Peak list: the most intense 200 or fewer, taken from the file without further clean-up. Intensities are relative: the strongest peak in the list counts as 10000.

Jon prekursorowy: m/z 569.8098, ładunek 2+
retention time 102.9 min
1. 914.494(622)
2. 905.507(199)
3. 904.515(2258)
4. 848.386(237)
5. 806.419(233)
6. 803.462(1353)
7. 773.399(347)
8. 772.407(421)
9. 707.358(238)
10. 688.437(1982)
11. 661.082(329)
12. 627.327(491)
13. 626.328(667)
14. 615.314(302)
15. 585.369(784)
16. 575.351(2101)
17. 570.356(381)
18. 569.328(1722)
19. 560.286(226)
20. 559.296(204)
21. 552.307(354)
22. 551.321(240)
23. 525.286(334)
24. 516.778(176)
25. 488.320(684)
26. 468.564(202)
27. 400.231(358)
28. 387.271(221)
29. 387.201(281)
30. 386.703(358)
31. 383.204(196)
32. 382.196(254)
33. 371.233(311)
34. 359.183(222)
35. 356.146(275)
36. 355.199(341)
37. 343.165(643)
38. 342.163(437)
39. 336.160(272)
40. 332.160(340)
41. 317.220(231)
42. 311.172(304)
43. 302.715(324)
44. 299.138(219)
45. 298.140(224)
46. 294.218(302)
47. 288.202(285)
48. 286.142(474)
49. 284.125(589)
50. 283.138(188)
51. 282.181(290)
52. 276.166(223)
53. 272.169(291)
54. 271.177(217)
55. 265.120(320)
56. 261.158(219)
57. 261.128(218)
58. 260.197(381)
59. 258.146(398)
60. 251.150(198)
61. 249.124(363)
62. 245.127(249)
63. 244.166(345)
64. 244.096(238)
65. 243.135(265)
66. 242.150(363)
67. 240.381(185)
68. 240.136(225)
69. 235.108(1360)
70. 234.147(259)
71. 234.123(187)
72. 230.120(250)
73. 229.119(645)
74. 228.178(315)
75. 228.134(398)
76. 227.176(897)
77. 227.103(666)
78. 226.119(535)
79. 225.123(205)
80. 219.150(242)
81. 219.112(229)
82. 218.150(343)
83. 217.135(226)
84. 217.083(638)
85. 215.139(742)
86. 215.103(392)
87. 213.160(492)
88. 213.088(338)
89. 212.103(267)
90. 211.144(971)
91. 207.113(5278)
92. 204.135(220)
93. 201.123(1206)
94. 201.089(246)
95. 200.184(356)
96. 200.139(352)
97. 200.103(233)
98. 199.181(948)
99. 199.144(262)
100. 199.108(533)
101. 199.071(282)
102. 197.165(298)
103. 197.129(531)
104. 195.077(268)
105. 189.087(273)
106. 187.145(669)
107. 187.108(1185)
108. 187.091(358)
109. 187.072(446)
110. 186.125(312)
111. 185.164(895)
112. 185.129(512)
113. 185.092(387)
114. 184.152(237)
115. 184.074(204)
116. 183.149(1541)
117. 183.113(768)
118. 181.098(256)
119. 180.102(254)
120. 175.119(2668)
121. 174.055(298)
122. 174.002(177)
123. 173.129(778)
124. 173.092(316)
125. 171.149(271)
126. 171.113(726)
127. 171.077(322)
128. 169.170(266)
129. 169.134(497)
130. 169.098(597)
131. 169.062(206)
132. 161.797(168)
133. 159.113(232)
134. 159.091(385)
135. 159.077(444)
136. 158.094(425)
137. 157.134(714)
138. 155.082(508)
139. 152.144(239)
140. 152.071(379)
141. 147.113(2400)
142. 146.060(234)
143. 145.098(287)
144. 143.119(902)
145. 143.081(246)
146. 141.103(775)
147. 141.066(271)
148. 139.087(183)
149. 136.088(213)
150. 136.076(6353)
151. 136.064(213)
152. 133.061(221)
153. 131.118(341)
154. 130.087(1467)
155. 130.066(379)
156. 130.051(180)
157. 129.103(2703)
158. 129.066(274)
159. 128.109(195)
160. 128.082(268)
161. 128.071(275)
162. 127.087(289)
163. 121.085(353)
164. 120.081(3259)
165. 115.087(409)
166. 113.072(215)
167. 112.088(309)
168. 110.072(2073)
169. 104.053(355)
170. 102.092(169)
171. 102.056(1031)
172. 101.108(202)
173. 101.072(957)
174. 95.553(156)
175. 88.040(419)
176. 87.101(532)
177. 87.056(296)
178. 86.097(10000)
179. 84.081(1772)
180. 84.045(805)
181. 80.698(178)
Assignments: 175.119 y1 +R, 288.202 y2 +L, 387.271 y3 +V, 488.320 y4 +T, 575.351 y5 +S, 688.437 y6 +L, 803.462 y7 +D, 904.515 y8 +T, 235.108 b2 +AY, 336.160 b3 +T, 158.094 y1-NH3, 271.177 y2-NH3, 525.286 y9-H2O^2+, 207.113 a2, 86.097 Imm-L/I, 88.040 Imm-D, 112.088 Imm-R-NH3, 136.076 Imm-Y, 87.101 Imm-L/I 13C
Possible peptides:
1. AYTDLSTVLR, 99%
PTMs: none; Elemental formula: C50H83N13O17; Theoretical neutral mass: 1137.6030 Da; Error: +1.8 ppm; Taxon: Caenorhabditis elegans; Residues the ladder does not order: A1-Y2

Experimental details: Species in the dataset: Caenorhabditis elegans and Homo sapiens. Protease: trypsin. Acquisition details: instrument Q Exactive HF, fragmentation HCD.